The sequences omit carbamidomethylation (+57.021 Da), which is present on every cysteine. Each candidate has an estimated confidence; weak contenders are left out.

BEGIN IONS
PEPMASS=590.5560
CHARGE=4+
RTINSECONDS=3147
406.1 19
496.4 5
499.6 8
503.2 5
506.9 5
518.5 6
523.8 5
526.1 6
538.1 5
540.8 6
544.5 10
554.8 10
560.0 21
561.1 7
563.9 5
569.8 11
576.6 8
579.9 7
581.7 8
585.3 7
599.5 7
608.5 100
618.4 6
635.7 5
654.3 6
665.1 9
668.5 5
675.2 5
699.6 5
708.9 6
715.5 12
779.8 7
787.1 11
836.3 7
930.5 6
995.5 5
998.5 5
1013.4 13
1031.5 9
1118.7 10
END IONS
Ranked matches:
  EKLGEDEETIPPEYRLIEAK: high, 90%
Precursor error: -0.2 ppm
Cleavages seen: 4 of 19
Source protein: Calpastatin (CAST, A0A6J0TK89)
Organism: Pogona vitticeps
Measured neutral mass: 2358.195 Da
Order taken from the database: E1-E8, P12-K20
Peak annotations:
406.1 y10+++
560.0 y9++
608.5 y10++
654.3 b6-H2O
665.1 y11++
715.5 y12++
930.5 b8
1013.4 b9-H2O
1031.5 b9
1118.7 y9

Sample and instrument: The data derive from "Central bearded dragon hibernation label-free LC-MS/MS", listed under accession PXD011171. Origin (species): Pogona vitticeps. Proteins were subjected to digestion with trypsin. Data were collected on Orbitrap Fusion Lumos. Expect fragment mass errors of up to 0.5 m/z.